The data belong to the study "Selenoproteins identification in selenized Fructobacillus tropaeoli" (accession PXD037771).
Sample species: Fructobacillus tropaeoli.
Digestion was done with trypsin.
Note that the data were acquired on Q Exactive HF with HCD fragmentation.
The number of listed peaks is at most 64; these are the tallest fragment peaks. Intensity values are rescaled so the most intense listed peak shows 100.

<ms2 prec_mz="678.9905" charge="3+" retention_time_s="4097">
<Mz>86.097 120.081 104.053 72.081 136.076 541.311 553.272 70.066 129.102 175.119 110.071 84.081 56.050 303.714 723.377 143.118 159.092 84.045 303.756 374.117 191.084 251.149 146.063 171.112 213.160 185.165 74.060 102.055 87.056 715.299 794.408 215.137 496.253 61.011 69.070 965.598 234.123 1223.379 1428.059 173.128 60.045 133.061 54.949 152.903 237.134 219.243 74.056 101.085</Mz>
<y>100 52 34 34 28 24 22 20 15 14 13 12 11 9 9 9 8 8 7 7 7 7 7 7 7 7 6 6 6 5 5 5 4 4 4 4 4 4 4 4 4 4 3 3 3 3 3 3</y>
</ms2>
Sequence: MSDEEIKNFFAGLGYSAR [high]
Modified residues: none | Cleavages seen: 5 of 17 | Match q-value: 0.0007 | Neutral mass: 2033.950 Da | Order taken from the database: M1-F10, G12-L13, Y15-A17
Peak annotations:
ion	m/z
imm(L/I)	86.10
imm(F)	120.08
imm(M)	104.05
imm(Y)	136.08
y5	553.27
y1	175.12
imm(K-NH3)	84.08
y7	723.38
internal GL-CO	143.12
imm(E-H2O)	84.05
internal DEE	374.12
a2	191.08
internal GL	171.11
imm(E)	102.06
imm(N)	87.06
y8	794.41
y4	496.25
imm(S)	60.05